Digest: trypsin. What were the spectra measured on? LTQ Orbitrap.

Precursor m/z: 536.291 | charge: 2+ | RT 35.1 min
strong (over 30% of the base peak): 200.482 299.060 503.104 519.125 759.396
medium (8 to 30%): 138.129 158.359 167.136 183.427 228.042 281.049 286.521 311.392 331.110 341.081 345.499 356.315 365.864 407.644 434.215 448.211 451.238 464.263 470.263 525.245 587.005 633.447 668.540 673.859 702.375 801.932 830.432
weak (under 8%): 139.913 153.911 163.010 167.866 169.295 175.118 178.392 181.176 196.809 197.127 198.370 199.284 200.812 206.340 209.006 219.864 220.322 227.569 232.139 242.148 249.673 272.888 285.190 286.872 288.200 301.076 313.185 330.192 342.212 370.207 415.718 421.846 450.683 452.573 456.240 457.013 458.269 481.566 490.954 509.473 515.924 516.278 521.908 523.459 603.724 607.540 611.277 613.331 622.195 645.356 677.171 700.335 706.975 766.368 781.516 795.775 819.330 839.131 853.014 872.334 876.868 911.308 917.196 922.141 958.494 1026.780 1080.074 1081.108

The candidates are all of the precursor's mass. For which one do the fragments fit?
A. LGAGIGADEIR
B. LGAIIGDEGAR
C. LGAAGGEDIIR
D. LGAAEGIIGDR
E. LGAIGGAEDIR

Which one? C, LGAAGGEDIIR.

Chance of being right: 99%
Labelled peaks: 175.118 is y1 | 288.200 is y2 | 645.356 is y5 | 702.375 is y6 | 759.396 is y7 | 830.432 is y8 | 415.718 is y8++ | 451.238 is y9++ | 958.494 is y10 | 242.148 is b3 | 313.185 is b4 | 370.207 is b5 | 766.368 is b9-H2O | 285.190 is a4 | 342.212 is a5